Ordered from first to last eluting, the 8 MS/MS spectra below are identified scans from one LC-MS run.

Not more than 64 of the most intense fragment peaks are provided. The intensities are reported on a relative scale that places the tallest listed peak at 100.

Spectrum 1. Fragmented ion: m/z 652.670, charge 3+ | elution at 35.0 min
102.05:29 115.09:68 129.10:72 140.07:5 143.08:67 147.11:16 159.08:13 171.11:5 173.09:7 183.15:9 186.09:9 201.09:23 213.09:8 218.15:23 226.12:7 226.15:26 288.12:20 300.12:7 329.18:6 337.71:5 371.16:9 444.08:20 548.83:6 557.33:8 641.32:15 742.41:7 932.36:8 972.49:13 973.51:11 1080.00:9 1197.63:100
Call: AAETSAEVPKTEANPLEAK (90%)
Calculated mass: 1954.9848 Da
Bond coverage: 7 of 18
Protein match: Protein GrpE (grpE, A0A0B7GTD2)
Residues: 31-49
Matched peaks:
mz,ion
102.05,immonium E
115.09,a2
129.10,y1-18
143.08,b2
147.11,y1
159.08,int SA
173.09,int AE-28
186.09,int AN
201.09,int AE
218.15,y2
226.15,int PK
288.12,int SAE
329.18,y3-18
557.33,y5
641.32,int PKTEAN
742.41,y7
972.49,y9
1197.63,y11

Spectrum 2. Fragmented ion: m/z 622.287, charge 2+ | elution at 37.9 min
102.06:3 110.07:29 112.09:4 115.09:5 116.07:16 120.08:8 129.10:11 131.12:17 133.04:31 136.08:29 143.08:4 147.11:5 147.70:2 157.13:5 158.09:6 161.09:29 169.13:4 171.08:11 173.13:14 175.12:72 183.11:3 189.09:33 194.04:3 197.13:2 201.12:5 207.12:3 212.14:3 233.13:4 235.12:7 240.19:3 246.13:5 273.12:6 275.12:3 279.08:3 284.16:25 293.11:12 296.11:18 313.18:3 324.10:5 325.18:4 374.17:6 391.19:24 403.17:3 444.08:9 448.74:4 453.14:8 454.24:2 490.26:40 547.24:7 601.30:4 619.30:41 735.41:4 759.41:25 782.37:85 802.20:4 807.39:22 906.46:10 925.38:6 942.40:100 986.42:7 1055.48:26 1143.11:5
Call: TSLC[Carbamidomethyl]YEVTDR (99%)
Calculated mass: 1242.5551 Da
Bond coverage: 7 of 9
Protein match: Aminohydrolase SsnA (ssnA, A0A0B7GW06)
Residues: 151-160
Matched peaks:
mz,ion
102.06,immonium E
112.09,immonium R-17
133.04,immonium C(cam)
136.08,immonium Y
158.09,y1-17
161.09,a2
171.08,b2-18
173.13,int SL-28
175.12,y1
183.11,int SL-18
189.09,b2
201.12,int SL
273.12,y2-17
284.16,b3-18
293.11,int YE
296.11,int C[Carbamidomethyl]Y-28
324.10,int C[Carbamidomethyl]Y
374.17,y3-17
391.19,y3
453.14,int C[Carbamidomethyl]YE
490.26,y4
601.30,y5-18
619.30,y5
782.37,y6
942.40,y7
1055.48,y8

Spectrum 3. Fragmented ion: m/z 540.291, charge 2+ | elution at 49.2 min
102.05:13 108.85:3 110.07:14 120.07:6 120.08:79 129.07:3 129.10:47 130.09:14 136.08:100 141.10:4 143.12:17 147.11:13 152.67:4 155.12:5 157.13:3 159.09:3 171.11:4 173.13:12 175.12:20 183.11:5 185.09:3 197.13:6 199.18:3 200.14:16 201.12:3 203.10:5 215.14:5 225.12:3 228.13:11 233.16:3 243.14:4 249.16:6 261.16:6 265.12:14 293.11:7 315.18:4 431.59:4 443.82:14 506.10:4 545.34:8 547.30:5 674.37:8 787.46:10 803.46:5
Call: YELELAVSR (95%)
Calculated mass: 1078.5659 Da
Bond coverage: 3 of 8
Matched peaks:
mz,ion
102.05,immonium E
136.08,immonium Y
175.12,y1
265.12,a2
293.11,b2
545.34,y5
787.46,y7

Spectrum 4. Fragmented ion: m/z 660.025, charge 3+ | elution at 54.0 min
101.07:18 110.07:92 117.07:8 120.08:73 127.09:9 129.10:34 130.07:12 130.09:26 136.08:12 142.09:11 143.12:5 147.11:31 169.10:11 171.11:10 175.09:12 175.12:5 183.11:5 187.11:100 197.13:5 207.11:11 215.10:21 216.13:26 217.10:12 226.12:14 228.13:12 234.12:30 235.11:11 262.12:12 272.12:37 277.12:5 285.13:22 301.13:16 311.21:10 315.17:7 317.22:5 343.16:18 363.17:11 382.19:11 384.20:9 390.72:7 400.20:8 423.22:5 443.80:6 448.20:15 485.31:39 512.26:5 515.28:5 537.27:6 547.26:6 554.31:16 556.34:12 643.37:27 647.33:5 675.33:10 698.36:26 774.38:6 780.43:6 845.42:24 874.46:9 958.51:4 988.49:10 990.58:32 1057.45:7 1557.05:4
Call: DVGAVFHYVPLHSAPAGIK (99%)
Calculated mass: 1977.0472 Da
Bond coverage: 10 of 18
Protein match: dTDP-4-amino-4,6-dideoxygalactose transaminase (rffA, A0AAE6ITN6)
Residues: 313-331
Matched peaks:
mz,ion
110.07,immonium H
120.08,immonium F
129.10,y1-18
130.09,y1-17
136.08,immonium Y
143.12,int AV-28
147.11,y1
169.10,int AP
171.11,int AV
187.11,a2
197.13,int VP
215.10,b2
226.12,int PAG
228.13,int VGA
272.12,b3
285.13,int FH
301.13,int HY
315.17,a4
317.22,y3
343.16,b4
390.72,y8^2
400.20,int HYV
448.20,int FHY
485.31,y5
547.26,int VFHY
556.34,y6
643.37,y7
780.43,y8
988.49,b9
990.58,y10

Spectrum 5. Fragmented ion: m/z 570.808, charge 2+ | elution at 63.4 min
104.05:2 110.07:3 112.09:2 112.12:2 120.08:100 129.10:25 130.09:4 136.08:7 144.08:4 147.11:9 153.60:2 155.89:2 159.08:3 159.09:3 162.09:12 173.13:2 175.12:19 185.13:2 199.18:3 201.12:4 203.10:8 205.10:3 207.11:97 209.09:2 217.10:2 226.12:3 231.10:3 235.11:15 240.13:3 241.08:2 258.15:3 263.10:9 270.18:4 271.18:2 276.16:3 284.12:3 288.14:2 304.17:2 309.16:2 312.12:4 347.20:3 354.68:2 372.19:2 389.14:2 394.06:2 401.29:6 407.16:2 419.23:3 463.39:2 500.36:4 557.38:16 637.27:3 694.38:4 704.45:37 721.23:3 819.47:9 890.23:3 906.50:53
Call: SFSDFGVLIR (99%)
Calculated mass: 1139.5975 Da
Bond coverage: 7 of 9
Matched peaks:
mz,ion
112.09,immonium R-17
120.08,immonium F
175.12,y1
207.11,a2
217.10,b2-18
235.11,b2
263.10,int DF
270.18,int GVL
271.18,y2-17
304.17,int FGV
401.29,y3
407.16,int SDFG
500.36,y4
557.38,y5
704.45,y6
819.47,y7
906.50,y8

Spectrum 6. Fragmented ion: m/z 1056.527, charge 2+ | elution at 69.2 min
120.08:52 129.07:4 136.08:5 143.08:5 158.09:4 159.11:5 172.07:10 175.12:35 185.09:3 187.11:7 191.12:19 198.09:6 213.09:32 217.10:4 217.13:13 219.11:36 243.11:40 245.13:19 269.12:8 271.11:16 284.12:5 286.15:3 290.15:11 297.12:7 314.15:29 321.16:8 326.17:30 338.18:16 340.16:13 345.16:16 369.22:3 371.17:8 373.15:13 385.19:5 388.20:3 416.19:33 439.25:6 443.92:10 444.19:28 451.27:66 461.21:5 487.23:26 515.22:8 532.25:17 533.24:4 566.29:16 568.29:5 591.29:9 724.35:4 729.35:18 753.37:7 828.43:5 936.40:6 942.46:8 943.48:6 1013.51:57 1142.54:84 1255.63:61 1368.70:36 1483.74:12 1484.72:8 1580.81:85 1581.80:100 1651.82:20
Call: FAAGNAPDLIEANVYDIYR (99%)
Calculated mass: 2111.0324 Da
Bond coverage: 16 of 18
Protein match: ABC transporter, solute-binding protein (FUT82_12855, A0A0B7H1U7)
Residues: 81-99
Matched peaks:
mz,ion
120.08,immonium F
129.07,int AG
136.08,immonium Y
143.08,int AA
158.09,y1-17
172.07,int GN
175.12,y1
185.09,int PD-28
191.12,a2
213.09,int PD
219.11,b2
243.11,int AGN
284.12,int APD
290.15,b3
314.15,int AAGN
321.16,y2-17
326.17,int PDL
338.18,y2
340.16,int GNAP
439.25,int PDLI
444.19,b5-17
451.27,y3
461.21,b5
515.22,b6-17
532.25,b6
566.29,y4
729.35,y5
828.43,y6
942.46,y7
1013.51,y8
1142.54,y9
1255.63,y10
1368.70,y11
1483.74,y12
1580.81,y13
1581.80,y13 isotope
1651.82,y14

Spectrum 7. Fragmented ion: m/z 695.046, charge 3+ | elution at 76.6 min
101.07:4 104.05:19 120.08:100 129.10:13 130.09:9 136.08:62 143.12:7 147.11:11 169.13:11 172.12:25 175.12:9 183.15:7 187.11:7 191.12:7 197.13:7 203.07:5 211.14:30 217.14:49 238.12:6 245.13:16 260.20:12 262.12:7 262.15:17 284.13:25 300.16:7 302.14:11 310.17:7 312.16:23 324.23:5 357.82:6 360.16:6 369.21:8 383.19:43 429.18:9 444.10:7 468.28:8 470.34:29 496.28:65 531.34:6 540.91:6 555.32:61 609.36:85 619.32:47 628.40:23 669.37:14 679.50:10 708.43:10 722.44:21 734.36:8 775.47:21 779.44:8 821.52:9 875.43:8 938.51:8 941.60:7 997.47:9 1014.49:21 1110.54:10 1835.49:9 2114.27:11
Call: IPVDAIIVALGNSSNPLM[Oxidation]SR (90%)
Calculated mass: 2082.1143 Da
Bond coverage: 8 of 19
Protein match: NADPH-dependent glutamate synthase (sudA, A0A0B7GTF1)
Residues: 421-440
Matched peaks:
mz,ion
104.05,immonium M
175.12,y1
183.15,a2
211.14,b2
262.15,y2
300.16,int DAI
310.17,y5^2
312.16,int PVD
383.19,int PVDA
468.28,a5
496.28,b5
555.32,y5-64
609.36,b6
619.32,y5
669.37,y6-64
722.44,b7
821.52,b8
Probably co-isolated: MLDSVIFNNNYFASPLIK, charge 3, m/z 696.03; its peaks: y1 147.11, b2 245.13, y2 260.20, b3 360.16, y4 470.34, y6 628.40, y7 775.47

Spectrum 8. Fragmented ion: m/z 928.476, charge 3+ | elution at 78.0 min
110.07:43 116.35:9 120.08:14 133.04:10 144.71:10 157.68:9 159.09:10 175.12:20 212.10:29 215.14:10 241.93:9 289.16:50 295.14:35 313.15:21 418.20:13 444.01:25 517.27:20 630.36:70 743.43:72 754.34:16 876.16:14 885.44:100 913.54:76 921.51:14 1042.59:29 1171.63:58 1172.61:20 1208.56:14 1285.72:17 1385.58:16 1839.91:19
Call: GTEHISFLPNTAC[Carbamidomethyl]AIEEGIIIVENR (90%)
Calculated mass: 2782.3960 Da
Bond coverage: 11 of 24
Protein match: Pyrroline-5-carboxylate reductase (proC, A0AAF1DBA4)
Residues: 117-141
Matched peaks:
mz,ion
110.07,immonium H
120.08,immonium F
133.04,immonium C(cam)
175.12,y1
212.10,int PN
289.16,y2
313.15,b6^2
418.20,y3
517.27,y4
630.36,y5
743.43,y6
754.34,b7-18
885.44,b8
913.54,y8
1042.59,y9
1171.63,y10

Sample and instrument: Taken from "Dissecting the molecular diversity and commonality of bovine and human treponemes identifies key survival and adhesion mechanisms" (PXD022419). The sample: material: cell pellet. Digestion was done with trypsin. MS instrument: Q Exactive.